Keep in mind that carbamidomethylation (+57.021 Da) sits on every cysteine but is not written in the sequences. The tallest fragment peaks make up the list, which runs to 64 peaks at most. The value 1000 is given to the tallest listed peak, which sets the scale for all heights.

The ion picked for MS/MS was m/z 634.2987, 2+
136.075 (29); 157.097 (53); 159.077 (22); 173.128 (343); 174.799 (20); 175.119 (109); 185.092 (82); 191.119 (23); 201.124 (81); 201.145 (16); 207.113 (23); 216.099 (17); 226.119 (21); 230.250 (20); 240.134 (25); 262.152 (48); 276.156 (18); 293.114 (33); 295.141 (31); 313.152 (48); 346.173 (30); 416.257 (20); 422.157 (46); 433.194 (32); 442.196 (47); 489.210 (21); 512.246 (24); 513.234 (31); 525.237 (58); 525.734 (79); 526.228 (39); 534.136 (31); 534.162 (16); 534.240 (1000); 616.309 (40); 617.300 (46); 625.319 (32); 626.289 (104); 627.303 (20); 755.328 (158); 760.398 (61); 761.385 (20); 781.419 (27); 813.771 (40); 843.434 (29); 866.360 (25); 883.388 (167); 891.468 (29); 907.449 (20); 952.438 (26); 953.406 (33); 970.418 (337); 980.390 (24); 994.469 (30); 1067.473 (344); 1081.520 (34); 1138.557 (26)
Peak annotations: 175.119 is y1 +R, 262.152 is y2 +S, 512.246 is y4 +SY, 626.289 is y5 +N, 755.328 is y6 +E, 883.388 is y7 +Q, 442.196 is y7++, 970.418 is y8 +S, 1067.473 is y9 +P, 534.240 is y9++, 201.124 is b2 +SL, 866.360 is y7-NH3, 433.194 is y7-H2O++, 953.406 is y8-NH3, 525.237 is y9-H2O++, 525.734 is y9-NH3++, 173.128 is a2, 157.097 is internal PS-CO, 185.092 is internal PS, 216.099 is internal SQ, 295.141 is internal PSQ-H2O, 313.152 is internal PSQ, 136.075 is imm. Y
Top hit: SLPSQENSYSR
Estimated probability: 0.99
Lower-ranked matches: none
PTMs: none
Molecular formula: C52H82N16O21
Calculated monoisotopic mass: 1266.5840 Da
Intensity explained: 77%
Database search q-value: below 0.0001
Observed mass: 1266.583 Da
Order not fixed by the main ion series: S1-L2, S8-Y9

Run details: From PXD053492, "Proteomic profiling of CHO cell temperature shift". The sample was prepared from Cricetulus griseus. Sample details: strain: CHO-K1 (monoclonal antibody producing); material: cells; medium: SFM-II; treatment: 37 °C (no shift). Protease used: trypsin. The spectra come from Orbitrap Eclipse, and fragmentation was by HCD.